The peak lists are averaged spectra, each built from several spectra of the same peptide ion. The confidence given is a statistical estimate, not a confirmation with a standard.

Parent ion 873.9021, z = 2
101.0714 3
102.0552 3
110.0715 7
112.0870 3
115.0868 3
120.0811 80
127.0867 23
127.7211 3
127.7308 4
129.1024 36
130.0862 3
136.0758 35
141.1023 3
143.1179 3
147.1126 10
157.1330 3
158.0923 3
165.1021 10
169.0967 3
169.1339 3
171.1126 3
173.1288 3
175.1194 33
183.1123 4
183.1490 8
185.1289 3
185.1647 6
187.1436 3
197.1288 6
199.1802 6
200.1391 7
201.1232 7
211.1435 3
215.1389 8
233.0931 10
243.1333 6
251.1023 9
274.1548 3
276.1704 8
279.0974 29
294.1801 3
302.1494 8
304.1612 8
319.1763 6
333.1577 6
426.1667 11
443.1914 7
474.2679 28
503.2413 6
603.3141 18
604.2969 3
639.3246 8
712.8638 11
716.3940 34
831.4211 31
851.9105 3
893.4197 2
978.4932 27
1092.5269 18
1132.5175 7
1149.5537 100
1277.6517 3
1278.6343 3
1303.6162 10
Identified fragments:
102.0552 immonium E
112.0870 immonium R-NH3
120.0811 immonium F
136.0758 immonium Y
143.1179 internal-GL-CO
158.0923 y(1)-NH3
171.1126 internal-GL
175.1194 y(1)
215.1389 internal-LE-CO
243.1333 internal-LE
251.1023 a(2)
279.0974 b(2)
304.1612 y(2)
426.1667 b(3)
474.2679 y(4)
603.3141 y(5)
716.3940 y(6)
831.4211 y(7)
978.4932 y(8)
1092.5269 y(9)
1132.5175 y(10)-NH3
1149.5537 y(10)
Proposed peptides: {"YDFK(co2)GNFDLEGLER": "firm"}
Formula: C78H111N19O27
Monoisotopic mass: 1745.7897 Da
Matched intensity: 65%
Bond coverage: 11 of 13
Source protein: Tryptophanase (tnaA, P0A853)
Protein's organism: Escherichia coli
Residues the ladder does not order: Y1-D2, G11-L12

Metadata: Organism of origin: Escherichia coli. The technique used to fragment the peptides was HCD.